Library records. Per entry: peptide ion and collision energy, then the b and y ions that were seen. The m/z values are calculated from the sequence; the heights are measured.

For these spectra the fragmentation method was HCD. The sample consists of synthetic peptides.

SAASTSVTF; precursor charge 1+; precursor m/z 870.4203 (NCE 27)
(159.076, 32) b2,
(230.114, 85) b3,
(267.134, 100) y2,
(317.146, 91) b4,
(366.202, 15) y3,
(418.193, 53) b5,
(453.234, 15) y4,
(505.225, 91) b6,
(554.282, 21) y5,
(604.294, 62) b7,
(641.314, 18) y6,
(705.341, 59) b8,
(712.351, 9) y7

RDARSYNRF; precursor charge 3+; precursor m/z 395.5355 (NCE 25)
(166.086, 3) y1,
(250.140, 4) b4^2,
(272.135, 49) b2,
(293.656, 1) b5^2,
(343.172, 2) b3,
(375.188, 2) b6^2,
(432.210, 3) b7^2,
(436.230, 5) y3,
(457.236, 100) y7^2,
(514.749, 4) y8^2,
(599.294, 3) y4,
(686.326, 5) y5

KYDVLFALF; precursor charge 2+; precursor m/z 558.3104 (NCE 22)
(166.086, 73) y1,
(279.170, 28) y2,
(350.207, 4) y3,
(383.710, 6) b6^2,
(419.229, 29) b7^2,
(475.771, 7) b8^2,
(497.276, 5) y4,
(506.261, 5) b4,
(610.360, 2) y5,
(619.345, 12) b5,
(766.413, 23) b6,
(837.451, 100) b7,
(950.535, 80) b8